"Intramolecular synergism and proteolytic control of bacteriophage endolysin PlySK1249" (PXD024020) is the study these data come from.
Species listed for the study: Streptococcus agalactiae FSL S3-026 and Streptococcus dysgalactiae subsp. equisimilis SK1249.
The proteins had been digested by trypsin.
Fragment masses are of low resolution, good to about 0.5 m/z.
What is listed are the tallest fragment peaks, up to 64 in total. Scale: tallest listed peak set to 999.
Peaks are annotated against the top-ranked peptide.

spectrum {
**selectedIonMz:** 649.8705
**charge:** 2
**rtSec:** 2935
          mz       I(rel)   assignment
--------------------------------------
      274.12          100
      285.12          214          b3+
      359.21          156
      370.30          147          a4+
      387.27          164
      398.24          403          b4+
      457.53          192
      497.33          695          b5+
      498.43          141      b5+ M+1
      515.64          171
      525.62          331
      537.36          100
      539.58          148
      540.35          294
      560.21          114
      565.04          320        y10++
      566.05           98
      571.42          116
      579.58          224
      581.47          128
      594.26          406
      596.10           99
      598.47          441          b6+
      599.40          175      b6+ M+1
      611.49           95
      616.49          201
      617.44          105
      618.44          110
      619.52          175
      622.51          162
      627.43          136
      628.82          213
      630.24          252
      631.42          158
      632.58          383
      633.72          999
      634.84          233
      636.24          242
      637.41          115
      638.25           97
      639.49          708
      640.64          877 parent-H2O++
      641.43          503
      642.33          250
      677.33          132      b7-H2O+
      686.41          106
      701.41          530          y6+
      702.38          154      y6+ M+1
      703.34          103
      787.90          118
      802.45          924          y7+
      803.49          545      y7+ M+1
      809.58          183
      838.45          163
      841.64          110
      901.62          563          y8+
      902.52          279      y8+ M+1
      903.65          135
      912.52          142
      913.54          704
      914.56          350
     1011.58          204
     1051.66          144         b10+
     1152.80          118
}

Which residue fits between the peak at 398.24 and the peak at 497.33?
Here the gap is 99.09, a match for valine (V) with its residue mass of 99.07.

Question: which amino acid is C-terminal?
It is lysine (K).

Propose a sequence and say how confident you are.
AVNIVTPENITK - secure, 99%

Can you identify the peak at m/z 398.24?
That peak, m/z 398.24, is b4+: the first 4 residues (AVNI), charge 1+.

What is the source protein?
DUF1002 domain-containing protein (AX245_09200, A0A0E1EMR7, Streptococcus agalactiae), residues 107 to 118; the same sequence is also encoded elsewhere (other genes: 1).